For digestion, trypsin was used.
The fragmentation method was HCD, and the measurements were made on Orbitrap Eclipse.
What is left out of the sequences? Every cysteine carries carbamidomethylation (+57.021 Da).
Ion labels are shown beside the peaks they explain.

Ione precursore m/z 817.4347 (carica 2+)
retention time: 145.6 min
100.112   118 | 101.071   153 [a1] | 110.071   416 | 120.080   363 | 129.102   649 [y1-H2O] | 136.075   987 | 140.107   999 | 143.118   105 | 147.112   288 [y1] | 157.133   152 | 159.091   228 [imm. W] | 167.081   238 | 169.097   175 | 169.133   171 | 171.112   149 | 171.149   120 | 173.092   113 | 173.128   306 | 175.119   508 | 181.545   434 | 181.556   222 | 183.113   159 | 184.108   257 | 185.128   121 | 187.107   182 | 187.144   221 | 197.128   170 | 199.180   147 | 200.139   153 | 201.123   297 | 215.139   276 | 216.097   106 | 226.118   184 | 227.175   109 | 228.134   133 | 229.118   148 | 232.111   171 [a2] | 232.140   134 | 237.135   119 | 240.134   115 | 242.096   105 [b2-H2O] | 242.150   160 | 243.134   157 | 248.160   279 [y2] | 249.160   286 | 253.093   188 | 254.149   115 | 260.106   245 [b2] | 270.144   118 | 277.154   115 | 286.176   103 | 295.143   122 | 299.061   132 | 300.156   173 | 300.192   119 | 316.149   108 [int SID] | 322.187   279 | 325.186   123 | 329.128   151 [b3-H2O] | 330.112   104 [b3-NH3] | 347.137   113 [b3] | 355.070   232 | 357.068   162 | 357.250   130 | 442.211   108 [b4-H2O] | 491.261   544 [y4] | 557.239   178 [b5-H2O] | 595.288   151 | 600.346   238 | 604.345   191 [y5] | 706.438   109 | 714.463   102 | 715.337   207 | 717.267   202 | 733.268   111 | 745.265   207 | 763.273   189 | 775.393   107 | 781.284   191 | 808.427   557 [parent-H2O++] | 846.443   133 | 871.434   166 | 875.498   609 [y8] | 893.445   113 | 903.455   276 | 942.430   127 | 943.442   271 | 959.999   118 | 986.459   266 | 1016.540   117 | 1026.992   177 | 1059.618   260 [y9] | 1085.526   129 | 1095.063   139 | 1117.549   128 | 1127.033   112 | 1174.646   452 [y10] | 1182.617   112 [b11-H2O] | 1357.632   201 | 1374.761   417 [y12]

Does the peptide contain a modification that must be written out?
Yes, list propionylation on K6.

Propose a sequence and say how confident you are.
QMSIDK[+56.0262]GTLIGWTK
Match confidence: 90%

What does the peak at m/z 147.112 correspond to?
That peak, m/z 147.112, is y1: the last residue (K), charge 1+.

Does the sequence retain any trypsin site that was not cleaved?
No missed cleavages.

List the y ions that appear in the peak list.
y1, y2, y4, y5, y8, y9, y10 and y12.

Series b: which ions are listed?
b2 and b3.